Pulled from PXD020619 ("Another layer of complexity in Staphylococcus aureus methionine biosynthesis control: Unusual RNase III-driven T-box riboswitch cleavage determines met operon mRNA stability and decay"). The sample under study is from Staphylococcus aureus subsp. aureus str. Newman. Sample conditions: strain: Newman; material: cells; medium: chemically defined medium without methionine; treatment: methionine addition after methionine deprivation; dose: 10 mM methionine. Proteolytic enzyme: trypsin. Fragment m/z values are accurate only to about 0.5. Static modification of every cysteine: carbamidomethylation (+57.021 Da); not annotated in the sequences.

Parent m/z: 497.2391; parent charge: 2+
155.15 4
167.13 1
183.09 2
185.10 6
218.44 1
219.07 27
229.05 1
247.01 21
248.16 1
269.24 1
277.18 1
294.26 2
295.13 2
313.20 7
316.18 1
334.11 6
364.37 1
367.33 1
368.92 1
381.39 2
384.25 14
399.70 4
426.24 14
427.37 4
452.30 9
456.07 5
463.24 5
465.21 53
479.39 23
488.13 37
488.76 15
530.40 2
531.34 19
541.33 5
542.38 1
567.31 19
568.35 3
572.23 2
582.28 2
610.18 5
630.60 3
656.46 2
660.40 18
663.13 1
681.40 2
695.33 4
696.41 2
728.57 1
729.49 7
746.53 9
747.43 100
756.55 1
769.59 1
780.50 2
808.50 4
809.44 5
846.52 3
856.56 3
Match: M(ox)VSEFAQR(+10) 99%
PTMs: oxidation on M1 and a heavy SILAC label on R8; Elemental formula: C35[13C]6H66N8[15N]4O14S; Precursor error: +1.2 ppm; Backbone bonds with an ion: 7 of 7; Protein match: Trigger factor (tig, A6QHK9); Protein's organism: Staphylococcus aureus; Order not shown by the fragments: none
Peak identities: 185.10 y1 | 219.07 a2 | 247.01 b2 | 295.13 y2-H2O | 313.20 y2 | 334.11 b3 | 384.25 y3 | 463.24 b4 | 488.13 prec-H2O 2+ | 531.34 y4 | 610.18 b5 | 660.40 y5 | 681.40 b6 | 729.49 y6-H2O | 747.43 y6 | 809.44 b7 | 846.52 y7